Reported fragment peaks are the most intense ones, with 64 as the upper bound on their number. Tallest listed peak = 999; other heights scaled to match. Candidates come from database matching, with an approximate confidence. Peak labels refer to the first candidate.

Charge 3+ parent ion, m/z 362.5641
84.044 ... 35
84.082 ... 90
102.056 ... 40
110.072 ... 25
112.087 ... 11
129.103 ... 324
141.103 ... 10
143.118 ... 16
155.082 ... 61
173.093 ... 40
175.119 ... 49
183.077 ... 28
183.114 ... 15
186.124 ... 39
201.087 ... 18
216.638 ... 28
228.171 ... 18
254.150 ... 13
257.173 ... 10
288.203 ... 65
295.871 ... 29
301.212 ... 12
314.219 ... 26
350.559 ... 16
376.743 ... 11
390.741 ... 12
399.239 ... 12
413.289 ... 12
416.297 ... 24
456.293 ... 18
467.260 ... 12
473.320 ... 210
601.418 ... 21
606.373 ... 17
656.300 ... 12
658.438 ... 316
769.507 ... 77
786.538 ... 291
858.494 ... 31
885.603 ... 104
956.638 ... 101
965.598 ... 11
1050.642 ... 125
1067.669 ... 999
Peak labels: y1 +R = 175.119; y2 +L = 288.203; y3 +K = 416.297; y4 +G = 473.320; y5 +K = 601.418; y5(2+) = 301.212; y6 +G = 658.438; y7 +K = 786.538; y8 +V = 885.603; y8(3+) = 295.871; y9 +A = 956.638; b2 +EA = 201.087; b9(2+) = 456.293; y7-NH3 = 769.507; b2-H2O = 183.077; b5-H2O = 467.260; b8-H2O(2+) = 390.741; a1 = 102.056; a2 = 173.093; internal KG = 186.124; internal VK = 228.171; internal KGK = 314.219; internal VKGK = 413.289; E-H2O immonium = 84.044; K-NH3 immonium = 84.082; R-NH3 immonium = 112.087
Shortlist:
1. EAVKGKGKLR (very high, 99%)
Mods: none
Share of listed intensity explained: 49%
Bond coverage: 9 of 9
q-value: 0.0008
Source protein: Receptor-type tyrosine-protein phosphatase zeta (PTPRZ1, P23471)
Protein positions: 168-177
Taxon: Homo sapiens

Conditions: This one is from Homo sapiens. Recorded for this sample: extract: MHC class I immunoprecipitated peptides. The workflow contained no protease digestion step. The instrument used was orbitrap.